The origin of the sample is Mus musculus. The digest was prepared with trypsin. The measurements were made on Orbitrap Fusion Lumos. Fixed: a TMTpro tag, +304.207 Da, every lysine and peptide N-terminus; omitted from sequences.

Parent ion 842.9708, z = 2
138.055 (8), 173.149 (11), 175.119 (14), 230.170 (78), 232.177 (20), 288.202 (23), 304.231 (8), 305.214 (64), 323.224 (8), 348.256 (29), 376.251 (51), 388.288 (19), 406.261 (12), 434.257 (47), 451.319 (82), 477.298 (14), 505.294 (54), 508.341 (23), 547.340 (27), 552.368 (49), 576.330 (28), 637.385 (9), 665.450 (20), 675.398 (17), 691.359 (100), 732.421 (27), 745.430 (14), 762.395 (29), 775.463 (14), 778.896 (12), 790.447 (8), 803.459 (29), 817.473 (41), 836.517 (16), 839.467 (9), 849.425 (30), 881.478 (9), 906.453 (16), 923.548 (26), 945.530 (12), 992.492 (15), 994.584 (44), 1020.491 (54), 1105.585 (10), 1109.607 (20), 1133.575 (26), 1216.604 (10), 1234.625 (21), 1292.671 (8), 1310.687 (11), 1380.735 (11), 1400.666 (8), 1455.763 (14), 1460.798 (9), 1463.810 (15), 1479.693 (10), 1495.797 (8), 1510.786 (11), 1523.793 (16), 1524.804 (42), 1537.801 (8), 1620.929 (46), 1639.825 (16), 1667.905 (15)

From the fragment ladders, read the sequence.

Precursor m/z 842.9708, charge 2+, neutral mass 1683.927 Da.

The y ions, taken from the C-terminus, build up from water plus a proton (19.018):
y1 451.319: +432.301 = K(+304.21)
y2 552.368: +101.049 = T
y3 665.450: +113.082 = L/I
y5 836.517: +171.067 = a gap, perhaps G + N
y6 923.548: +87.031 = S
y7 994.584: +71.036 = A
y8 1109.607: +115.023 = D
What is left from the last y ion to MH+: 575.33 = a gap, perhaps D + R, after taking off the terminal +304.21

b series, read from the N-terminus, beginning at a proton (1.007):
b1 376.251: +375.244 = A with the terminal +304.21
b2 505.294: +129.043 = E
b3 576.330: +71.036 = A
b4 691.359: +115.029 = D
b5 762.395: +71.036 = A
b6 849.425: +87.030 = S
b7 906.453: +57.028 = G
b8 1020.491: +114.038 = N
b9 1133.575: +113.084 = L/I
b10 1234.625: +101.050 = T
Remaining mass between the last b ion and MH+ - H2O: 432.30 = K(+304.21)

The matched sequence, AEADASGNLTK, has a theoretical mass of 1683.929 Da. Note that the steps do not separate L from I.

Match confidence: 99%
What each peak is: 305.214 tag ion | 348.256 a1 | 376.251 b1 | 451.319 y1 | 477.298 a2 | 505.294 b2 | 552.368 y2 | 576.330 b3 | 665.450 y3 | 691.359 b4 | 762.395 b5 | 836.517 y5 | 849.425 b6 | 906.453 b7 | 923.548 y6 | 992.492 a8 | 994.584 y7 | 1020.491 b8 | 1105.585 a9 | 1109.607 y8 | 1133.575 b9 | 1216.604 b10-H2O | 1234.625 b10 | 1292.671 y10-NH3